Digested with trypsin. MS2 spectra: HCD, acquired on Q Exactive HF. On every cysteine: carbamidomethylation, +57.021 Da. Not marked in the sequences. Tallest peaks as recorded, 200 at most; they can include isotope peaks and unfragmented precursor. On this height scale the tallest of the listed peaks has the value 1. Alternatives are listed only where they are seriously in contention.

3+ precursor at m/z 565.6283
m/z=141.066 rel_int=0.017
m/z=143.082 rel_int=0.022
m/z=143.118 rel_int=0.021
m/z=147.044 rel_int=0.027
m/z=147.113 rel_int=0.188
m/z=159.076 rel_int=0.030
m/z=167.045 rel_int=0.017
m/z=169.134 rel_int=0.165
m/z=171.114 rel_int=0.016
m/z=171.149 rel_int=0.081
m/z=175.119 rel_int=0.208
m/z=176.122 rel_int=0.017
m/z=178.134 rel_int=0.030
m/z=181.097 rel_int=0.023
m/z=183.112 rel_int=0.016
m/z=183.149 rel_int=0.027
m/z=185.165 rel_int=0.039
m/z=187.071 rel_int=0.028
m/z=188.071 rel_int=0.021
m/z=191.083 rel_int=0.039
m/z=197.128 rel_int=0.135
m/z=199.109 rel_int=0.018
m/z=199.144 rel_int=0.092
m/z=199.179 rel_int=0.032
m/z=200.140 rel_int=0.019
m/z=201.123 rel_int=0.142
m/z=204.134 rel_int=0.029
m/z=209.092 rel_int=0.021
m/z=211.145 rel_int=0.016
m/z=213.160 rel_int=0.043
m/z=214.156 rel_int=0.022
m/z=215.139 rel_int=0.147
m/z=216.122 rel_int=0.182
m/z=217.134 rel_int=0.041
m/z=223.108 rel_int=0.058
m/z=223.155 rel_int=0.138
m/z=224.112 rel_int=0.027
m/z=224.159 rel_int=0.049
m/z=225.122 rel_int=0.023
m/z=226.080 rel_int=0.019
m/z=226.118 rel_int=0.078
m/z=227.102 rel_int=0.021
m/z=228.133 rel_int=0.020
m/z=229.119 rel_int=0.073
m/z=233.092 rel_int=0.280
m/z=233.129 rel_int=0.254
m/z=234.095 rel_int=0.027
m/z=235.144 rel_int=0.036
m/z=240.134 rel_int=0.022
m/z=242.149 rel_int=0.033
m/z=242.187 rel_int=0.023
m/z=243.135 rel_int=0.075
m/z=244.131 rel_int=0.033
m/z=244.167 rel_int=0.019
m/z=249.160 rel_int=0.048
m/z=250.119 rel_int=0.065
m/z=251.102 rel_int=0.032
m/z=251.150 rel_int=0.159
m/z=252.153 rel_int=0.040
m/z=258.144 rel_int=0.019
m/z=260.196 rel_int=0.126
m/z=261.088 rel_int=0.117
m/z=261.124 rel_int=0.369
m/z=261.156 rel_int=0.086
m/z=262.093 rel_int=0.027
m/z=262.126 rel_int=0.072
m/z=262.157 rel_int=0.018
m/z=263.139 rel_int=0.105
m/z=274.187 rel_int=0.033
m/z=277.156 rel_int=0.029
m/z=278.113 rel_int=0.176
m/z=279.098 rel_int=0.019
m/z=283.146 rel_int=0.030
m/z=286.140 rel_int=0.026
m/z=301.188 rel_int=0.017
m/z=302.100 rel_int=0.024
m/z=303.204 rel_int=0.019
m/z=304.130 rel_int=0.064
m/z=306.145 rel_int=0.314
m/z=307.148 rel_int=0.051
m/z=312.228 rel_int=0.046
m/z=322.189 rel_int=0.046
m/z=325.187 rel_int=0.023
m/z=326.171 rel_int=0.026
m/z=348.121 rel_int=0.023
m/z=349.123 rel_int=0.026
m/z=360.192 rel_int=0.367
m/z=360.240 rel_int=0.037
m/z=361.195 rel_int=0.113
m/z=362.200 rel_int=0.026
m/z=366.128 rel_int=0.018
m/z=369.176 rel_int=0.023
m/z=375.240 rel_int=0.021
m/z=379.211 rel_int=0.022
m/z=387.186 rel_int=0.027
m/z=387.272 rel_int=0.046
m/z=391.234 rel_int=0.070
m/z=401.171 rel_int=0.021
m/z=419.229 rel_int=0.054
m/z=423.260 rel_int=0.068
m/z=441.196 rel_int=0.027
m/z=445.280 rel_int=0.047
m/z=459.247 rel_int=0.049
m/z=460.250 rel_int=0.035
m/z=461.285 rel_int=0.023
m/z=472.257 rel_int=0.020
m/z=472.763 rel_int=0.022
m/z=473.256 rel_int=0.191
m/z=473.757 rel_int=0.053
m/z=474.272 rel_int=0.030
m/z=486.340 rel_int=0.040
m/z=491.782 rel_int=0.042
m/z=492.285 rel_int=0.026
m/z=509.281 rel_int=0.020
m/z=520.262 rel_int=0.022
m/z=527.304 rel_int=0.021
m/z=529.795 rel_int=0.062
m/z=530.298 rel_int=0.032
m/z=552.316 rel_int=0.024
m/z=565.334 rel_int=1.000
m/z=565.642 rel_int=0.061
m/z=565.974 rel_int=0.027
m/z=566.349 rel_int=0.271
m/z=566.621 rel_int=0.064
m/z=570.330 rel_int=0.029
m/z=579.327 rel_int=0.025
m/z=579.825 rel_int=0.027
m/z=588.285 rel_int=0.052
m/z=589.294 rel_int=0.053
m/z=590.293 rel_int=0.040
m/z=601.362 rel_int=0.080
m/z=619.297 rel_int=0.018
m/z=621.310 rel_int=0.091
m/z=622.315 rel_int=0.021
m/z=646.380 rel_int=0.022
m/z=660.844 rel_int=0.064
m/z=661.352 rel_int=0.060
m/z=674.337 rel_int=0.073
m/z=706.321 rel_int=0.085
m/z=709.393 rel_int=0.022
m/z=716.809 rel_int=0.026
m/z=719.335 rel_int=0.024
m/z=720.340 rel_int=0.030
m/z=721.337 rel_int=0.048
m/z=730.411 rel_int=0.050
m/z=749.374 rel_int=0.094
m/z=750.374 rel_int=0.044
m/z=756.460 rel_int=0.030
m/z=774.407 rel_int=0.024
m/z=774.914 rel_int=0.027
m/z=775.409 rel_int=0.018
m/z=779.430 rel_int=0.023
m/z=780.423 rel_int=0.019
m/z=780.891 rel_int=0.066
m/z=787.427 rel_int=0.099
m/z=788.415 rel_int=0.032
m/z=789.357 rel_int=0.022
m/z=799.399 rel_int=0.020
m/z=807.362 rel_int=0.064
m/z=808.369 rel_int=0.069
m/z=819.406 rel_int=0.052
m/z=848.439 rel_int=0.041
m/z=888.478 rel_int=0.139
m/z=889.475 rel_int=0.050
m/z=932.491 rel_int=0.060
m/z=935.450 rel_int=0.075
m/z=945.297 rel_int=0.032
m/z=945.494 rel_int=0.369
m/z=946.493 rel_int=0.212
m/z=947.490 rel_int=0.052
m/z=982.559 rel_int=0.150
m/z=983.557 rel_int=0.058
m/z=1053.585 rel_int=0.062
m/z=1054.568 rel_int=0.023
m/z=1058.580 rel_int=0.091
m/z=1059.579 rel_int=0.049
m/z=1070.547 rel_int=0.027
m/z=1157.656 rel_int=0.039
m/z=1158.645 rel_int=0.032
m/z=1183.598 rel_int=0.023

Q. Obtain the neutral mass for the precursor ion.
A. 1693.863 Da. Working: subtract the proton mass 1.00728 from the m/z, then multiply by 3.

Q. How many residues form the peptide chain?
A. Length: 14 residues.

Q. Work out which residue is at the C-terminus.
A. Arginine (R).

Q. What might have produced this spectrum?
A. YNPYVLPVQCTGKR
Estimated confidence: confident, 99%
Not ruled out: none

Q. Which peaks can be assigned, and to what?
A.
ion	m/z
y1	175.119
y1 isotope	176.122
a2	250.119
b2-17	261.088
b2-17 isotope	262.093
b2	278.113
y3	360.240
y4	461.285
y8(2+)	473.256
y8(2+) isotope	473.757
y9(2+)	529.795
y9(2+) isotope	530.298
y10-18(2+)	570.330
y10(2+)	579.327
y10(2+) isotope	579.825
b5-18	619.297
y5	621.310
y5 isotope	622.315
y12(2+)	709.393
y6	749.374
y6 isotope	750.374
y7	848.439
y8	945.494
y8 isotope	946.493
y8 2nd isotope	947.490
y9	1058.580
y9 isotope	1059.579
y10	1157.656

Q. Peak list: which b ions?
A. b2.

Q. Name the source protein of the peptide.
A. Sodium/potassium-transporting ATPase subunit beta (ATP1B1, G3MWR4), residues 204 to 217.